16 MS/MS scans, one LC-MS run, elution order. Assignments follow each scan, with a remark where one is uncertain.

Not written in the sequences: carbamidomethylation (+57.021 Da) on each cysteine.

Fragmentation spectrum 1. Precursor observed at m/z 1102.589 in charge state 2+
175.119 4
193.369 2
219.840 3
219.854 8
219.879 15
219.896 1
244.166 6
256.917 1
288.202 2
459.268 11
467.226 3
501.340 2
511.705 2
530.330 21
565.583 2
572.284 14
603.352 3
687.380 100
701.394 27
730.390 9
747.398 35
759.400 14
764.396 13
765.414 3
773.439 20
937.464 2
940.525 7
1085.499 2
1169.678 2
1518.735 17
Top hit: no peptide assigned

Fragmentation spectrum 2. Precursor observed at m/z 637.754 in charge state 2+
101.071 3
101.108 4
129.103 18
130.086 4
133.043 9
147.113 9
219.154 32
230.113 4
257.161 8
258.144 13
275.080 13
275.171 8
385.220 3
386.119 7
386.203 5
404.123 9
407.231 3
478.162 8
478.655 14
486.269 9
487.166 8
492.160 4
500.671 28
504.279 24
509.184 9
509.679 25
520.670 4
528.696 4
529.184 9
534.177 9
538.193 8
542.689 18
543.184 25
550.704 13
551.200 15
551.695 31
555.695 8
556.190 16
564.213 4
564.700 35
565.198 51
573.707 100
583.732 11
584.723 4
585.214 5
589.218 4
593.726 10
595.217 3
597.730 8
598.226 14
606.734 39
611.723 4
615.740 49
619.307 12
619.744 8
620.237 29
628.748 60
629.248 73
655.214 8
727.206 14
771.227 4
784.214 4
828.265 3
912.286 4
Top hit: unidentified

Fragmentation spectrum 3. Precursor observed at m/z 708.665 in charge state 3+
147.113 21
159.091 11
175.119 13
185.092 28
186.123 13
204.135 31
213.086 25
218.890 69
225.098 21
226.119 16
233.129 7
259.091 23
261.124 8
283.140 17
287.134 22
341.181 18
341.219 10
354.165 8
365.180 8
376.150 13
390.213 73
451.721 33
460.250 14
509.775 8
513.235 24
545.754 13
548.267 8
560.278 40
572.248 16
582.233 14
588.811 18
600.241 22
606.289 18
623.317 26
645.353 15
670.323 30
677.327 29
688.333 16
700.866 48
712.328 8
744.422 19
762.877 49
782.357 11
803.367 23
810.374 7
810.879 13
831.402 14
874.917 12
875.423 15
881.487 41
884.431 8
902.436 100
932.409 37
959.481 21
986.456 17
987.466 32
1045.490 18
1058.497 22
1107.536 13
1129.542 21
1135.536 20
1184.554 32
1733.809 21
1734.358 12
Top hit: DPYSHPDKPGQPQATDWGK
Est. probability: 99%
Competing matches: none
Calculated monoisotopic mass: 2122.9708 Da | Share of listed intensity explained: 48% | Cleavages seen: 13 of 18 | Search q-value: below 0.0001 | Protein match: Bent, isoform F (bt, D1YSG0)
Peaks accounted for: y(1) at 147.113 | y(2) at 204.135 | y(3) at 390.213 | y(5) at 606.289 | y(6) at 677.327 | y(8) at 902.436 | y(8)^2 at 451.721 | y(11) at 1184.554 | y(14)^2 at 762.877 | y(15)^2 at 831.402 | y(16)^2 at 874.917 | y(18)^3 at 670.323 | b(2) at 213.086 | b(3) at 376.150 | b(5) at 600.241 | b(15)^2 at 810.374 | y(2)-18 at 186.123 | y(8)-18 at 884.431 | b(5)-18 at 582.233 | a(2) at 185.092 | a(5) at 572.248 | internal PGQ at 283.140 | internal PDK at 341.181 | internal PDKPGQ at 623.317 | immonium W at 159.091 | b(15)^2 iso1 at 810.879 | y(16)^2 iso1 at 875.423

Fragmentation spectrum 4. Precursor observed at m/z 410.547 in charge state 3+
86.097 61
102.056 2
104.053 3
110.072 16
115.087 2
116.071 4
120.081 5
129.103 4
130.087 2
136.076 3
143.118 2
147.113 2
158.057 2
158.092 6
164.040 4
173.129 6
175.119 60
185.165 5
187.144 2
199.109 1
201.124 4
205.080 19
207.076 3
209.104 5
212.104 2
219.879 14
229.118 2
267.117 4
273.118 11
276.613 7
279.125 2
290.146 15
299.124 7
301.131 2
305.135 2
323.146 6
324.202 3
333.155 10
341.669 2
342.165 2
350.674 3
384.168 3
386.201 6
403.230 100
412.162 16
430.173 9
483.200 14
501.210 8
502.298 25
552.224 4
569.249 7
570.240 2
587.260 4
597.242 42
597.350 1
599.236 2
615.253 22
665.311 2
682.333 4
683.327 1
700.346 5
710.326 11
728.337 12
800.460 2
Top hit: EYHANIVLDR
Est. probability: 99%
Competing matches: none
Calculated monoisotopic mass: 1228.6200 Da | Share of listed intensity explained: 77% | Cleavages seen: 7 of 9 | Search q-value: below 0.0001 | Protein match: (S)-3-amino-2-methylpropionate transaminase (Gabat, Q8MYV0)
Peaks accounted for: y(1) at 175.119 | y(2) at 290.146 | y(3) at 403.230 | y(4) at 502.298 | y(7) at 800.460 | b(3) at 430.173 | b(4) at 501.210 | b(5) at 615.253 | b(6) at 728.337 | y(1)-17 at 158.092 | y(2)-17 at 273.118 | y(3)-17 at 386.201 | b(3)-18 at 412.162 | b(4)-18 at 483.200 | b(5)-18 at 597.242 | b(5)-18^2 at 299.124 | b(6)-18 at 710.326 | a(1) at 102.056 | a(5) at 587.260 | a(6) at 700.346 | internal LD-28 at 201.124 | internal HA at 209.104 | internal LD at 229.118 | internal YH at 301.131 | internal HAN at 323.146 | immonium L/I at 86.097 | immonium H at 110.072 | immonium Y at 136.076

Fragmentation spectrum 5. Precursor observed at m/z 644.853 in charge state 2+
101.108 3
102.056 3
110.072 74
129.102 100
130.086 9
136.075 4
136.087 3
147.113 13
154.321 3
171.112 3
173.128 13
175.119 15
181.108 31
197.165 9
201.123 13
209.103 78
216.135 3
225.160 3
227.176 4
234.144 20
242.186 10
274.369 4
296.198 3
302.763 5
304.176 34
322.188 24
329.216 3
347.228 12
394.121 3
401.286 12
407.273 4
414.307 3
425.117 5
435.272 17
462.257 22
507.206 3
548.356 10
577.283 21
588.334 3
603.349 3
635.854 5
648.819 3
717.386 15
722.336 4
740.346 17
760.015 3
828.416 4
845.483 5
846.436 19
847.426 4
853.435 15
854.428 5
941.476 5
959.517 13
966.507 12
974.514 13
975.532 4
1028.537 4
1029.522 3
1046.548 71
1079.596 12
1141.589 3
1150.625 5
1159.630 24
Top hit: no reliable match
Part of the spectrum fits: KLSIENSDLLR (2+), giving y(1) at 175.119 | b(2) at 242.186 | b(3) at 329.216 | y(3) at 401.286 | y(5) at 603.349 | y(6) at 717.386 | y(7) at 846.436 | y(8) at 959.517 | y(9) at 1046.548 | y(10) at 1159.630

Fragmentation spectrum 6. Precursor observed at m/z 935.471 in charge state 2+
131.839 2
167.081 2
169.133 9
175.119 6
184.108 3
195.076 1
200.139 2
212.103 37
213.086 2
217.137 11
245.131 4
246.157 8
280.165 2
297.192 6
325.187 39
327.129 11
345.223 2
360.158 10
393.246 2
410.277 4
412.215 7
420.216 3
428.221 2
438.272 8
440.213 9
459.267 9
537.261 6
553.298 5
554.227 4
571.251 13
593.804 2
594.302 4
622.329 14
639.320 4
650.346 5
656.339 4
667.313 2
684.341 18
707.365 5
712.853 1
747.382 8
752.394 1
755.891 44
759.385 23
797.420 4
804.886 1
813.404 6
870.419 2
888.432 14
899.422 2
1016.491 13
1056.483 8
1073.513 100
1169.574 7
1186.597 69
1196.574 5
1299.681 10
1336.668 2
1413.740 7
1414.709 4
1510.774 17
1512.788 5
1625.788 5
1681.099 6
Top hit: IMDPNIIGQEHYNVAR
Est. probability: 99%
Competing matches: none
Calculated monoisotopic mass: 1868.9203 Da | Share of listed intensity explained: 87% | Cleavages seen: 14 of 15 | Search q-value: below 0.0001
Peaks accounted for: y(1) at 175.119 | y(2) at 246.157 | y(3) at 345.223 | y(4) at 459.267 | y(5) at 622.329 | y(6) at 759.385 | y(7) at 888.432 | y(8) at 1016.491 | y(9) at 1073.513 | y(9)^2 at 537.261 | y(10) at 1186.597 | y(10)^2 at 593.804 | y(11) at 1299.681 | y(11)^2 at 650.346 | y(12)^2 at 707.365 | y(13) at 1510.774 | y(13)^2 at 755.891 | y(14) at 1625.788 | y(14)^2 at 813.404 | b(2) at 245.131 | b(3) at 360.158 | b(5) at 571.251 | b(6) at 684.341 | b(7) at 797.420 | y(7)-18 at 870.419 | y(9)-17 at 1056.483 | y(10)-17 at 1169.574 | y(13)-17^2 at 747.382 | y(14)-17^2 at 804.886 | b(5)-17 at 554.227 | b(6)-17 at 667.313 | a(2) at 217.137 | a(6) at 656.339 | internal PN-28 at 184.108 | internal PN at 212.103 | internal DP at 213.086 | internal PNI at 325.187 | internal DPN at 327.129 | internal PNII at 438.272 | internal DPNI at 440.213

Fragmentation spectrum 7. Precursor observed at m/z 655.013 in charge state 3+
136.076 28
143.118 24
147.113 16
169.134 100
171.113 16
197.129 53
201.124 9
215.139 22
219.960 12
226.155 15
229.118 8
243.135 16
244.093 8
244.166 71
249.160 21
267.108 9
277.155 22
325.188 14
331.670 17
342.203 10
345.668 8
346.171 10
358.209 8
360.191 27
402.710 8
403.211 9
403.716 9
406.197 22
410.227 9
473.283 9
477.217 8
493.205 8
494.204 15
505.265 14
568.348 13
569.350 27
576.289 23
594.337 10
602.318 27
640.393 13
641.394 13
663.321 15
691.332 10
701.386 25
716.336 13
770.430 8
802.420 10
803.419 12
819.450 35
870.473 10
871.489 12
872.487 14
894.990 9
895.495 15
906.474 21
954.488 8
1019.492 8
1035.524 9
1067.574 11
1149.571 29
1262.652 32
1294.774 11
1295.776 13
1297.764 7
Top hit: unidentified

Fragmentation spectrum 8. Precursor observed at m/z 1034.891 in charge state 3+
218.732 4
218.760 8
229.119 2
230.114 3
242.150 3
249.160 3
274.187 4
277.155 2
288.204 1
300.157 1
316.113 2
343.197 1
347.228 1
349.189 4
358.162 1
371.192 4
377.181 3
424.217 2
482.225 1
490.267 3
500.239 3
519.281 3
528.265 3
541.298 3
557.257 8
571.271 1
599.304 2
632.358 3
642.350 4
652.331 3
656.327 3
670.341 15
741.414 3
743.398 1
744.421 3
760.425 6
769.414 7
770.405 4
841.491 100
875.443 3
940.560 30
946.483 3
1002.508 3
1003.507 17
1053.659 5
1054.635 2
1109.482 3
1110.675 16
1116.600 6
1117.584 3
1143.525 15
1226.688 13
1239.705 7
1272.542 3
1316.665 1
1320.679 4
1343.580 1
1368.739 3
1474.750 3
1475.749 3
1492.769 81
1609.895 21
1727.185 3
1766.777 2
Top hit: unidentified

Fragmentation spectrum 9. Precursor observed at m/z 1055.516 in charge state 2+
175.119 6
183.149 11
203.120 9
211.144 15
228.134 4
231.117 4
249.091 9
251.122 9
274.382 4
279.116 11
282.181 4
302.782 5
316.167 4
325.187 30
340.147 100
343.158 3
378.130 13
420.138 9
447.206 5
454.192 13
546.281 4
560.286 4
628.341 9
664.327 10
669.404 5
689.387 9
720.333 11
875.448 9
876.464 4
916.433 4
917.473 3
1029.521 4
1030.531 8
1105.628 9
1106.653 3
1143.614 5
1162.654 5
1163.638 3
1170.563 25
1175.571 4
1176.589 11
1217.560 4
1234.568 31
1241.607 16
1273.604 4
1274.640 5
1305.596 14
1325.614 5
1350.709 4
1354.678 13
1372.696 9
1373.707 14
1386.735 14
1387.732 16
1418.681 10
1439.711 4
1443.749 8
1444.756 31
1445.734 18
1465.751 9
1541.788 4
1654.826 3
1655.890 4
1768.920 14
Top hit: FMVQSVLAPM[Oxidation]DADLSDLNK
Est. probability: 90%
Competing matches: none
Calculated monoisotopic mass: 2109.0122 Da | Share of listed intensity explained: 23% | Cleavages seen: 6 of 18 | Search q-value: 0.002
Peaks accounted for: y(6) at 689.387 | y(8) at 875.448 | y(11) at 1234.568 | y(12) at 1305.596 | y(13) at 1418.681 | b(2) at 279.116 | b(8) at 876.464 | y(11)-64 at 1170.563 | y(12)-64 at 1241.607 | y(13)-64 at 1354.678 | b(11)-18 at 1217.560 | a(2) at 251.122

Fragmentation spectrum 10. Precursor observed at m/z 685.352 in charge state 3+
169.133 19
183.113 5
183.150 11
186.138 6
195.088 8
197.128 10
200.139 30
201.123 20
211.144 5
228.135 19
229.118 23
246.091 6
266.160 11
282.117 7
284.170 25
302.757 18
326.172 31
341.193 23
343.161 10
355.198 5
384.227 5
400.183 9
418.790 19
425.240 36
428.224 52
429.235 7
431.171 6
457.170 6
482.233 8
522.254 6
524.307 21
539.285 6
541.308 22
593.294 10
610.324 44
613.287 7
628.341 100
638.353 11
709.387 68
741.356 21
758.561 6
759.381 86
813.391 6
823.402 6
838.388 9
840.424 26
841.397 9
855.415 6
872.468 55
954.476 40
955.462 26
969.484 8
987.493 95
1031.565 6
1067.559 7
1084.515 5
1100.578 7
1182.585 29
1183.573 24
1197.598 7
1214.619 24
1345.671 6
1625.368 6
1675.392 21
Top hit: VPLDVNAMNIDLMSISGHK
Est. probability: 80%
Competing matches: PVLDVNAMNIDLMSISGHK (15%)
The order of two neighbouring residues is in doubt.
Peaks accounted for (best match): y(2) at 284.170 | y(3) at 341.193 | y(4) at 428.224 | y(5) at 541.308 | y(6) at 628.341 | y(7) at 759.381 | y(8) at 872.468 | y(9) at 987.493 | y(10) at 1100.578 | y(11) at 1214.619 | y(12) at 1345.671 | b(2) at 197.128 | b(4) at 425.240 | b(5) at 524.307 | b(6) at 638.353 | b(7) at 709.387 | b(8) at 840.424 | b(9) at 954.476 | b(10) at 1067.559 | b(11) at 1182.585 | y(2)-18 at 266.160 | y(6)-18 at 610.324 | y(9)-18 at 969.484 | y(11)-17 at 1197.598 | b(8)-17 at 823.402 | a(2) at 169.133 | internal SI-18 at 183.113 | internal PL-28 at 183.150 | internal GH at 195.088 | internal NI-28 at 200.139 | internal SI at 201.123 | internal PL at 211.144 | internal NI at 228.135 | internal LD at 229.118 | internal MN at 246.091 | internal SGH at 282.117 | internal PLD at 326.172 | internal NID at 343.161 | internal DVNA at 400.183 | internal NAMN at 431.171 | internal PLDVN at 539.285

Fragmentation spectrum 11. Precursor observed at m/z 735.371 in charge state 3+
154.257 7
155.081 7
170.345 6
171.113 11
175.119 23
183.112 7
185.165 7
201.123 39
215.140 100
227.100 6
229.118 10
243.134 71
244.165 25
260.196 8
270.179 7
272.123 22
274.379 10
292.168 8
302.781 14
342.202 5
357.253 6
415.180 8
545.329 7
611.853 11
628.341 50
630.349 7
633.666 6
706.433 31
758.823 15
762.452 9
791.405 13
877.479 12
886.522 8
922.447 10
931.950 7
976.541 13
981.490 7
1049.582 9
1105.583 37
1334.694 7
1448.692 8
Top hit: LEVGDLEDDIEVDLNYKPK
Est. probability: 90%
Competing matches: none
Calculated monoisotopic mass: 2203.0896 Da | Share of listed intensity explained: 54% | Cleavages seen: 7 of 18 | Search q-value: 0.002
Peaks accounted for: y(2) at 244.165 | y(6) at 762.452 | y(7) at 877.479 | y(8) at 976.541 | y(9) at 1105.583 | y(16)^2 at 931.950 | y(17)^2 at 981.490 | b(2) at 243.134 | b(3) at 342.202 | a(2) at 215.140 | internal EV-28 at 201.123 | internal EV at 229.118 | internal VGD at 272.123 | internal GDLE at 415.180

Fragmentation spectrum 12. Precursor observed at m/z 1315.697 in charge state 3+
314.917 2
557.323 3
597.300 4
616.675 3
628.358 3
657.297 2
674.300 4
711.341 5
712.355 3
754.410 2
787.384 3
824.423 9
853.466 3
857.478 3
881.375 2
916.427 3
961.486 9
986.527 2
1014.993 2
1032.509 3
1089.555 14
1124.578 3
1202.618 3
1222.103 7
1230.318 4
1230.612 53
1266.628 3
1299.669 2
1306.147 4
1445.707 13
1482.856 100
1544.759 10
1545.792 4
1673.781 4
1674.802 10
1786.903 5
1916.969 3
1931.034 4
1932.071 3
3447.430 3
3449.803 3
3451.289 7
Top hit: unknown

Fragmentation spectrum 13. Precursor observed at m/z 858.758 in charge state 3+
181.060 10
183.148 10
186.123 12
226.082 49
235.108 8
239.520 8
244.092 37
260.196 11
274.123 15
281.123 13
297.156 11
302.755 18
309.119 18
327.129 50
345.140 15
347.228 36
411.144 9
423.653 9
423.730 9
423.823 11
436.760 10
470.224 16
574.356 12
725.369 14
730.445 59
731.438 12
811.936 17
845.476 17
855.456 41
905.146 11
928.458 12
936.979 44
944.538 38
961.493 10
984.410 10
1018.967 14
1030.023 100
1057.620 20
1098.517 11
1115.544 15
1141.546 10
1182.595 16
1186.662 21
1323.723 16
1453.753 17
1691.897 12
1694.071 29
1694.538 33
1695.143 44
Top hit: no peptide assigned

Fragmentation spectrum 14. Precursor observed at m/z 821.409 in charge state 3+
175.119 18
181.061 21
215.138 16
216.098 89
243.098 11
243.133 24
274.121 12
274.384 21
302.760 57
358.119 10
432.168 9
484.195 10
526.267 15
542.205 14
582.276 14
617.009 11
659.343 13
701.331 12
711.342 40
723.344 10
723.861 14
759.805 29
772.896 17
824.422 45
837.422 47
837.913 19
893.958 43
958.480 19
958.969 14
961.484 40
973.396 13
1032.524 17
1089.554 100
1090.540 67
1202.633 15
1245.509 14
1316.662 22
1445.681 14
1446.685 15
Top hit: unassigned

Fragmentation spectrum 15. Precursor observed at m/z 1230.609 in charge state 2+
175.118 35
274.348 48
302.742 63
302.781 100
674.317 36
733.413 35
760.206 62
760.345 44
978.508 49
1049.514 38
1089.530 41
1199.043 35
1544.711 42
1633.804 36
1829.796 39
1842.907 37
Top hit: none found

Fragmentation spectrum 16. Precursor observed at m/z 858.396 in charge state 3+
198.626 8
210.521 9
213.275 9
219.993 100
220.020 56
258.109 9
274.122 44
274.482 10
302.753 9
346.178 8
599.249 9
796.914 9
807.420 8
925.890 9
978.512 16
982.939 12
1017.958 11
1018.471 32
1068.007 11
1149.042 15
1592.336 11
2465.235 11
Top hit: unassigned

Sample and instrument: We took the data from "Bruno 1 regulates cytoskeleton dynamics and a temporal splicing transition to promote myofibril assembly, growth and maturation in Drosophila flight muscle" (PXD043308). Species sampled: Drosophila melanogaster. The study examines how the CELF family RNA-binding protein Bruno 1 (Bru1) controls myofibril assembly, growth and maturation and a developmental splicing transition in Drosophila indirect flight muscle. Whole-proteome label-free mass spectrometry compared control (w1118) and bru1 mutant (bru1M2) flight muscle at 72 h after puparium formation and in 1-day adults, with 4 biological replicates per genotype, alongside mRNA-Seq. Recorded for this sample: material: flight muscle. The protease here was trypsin. Instrument = Q Exactive HF; fragmentation = HCD.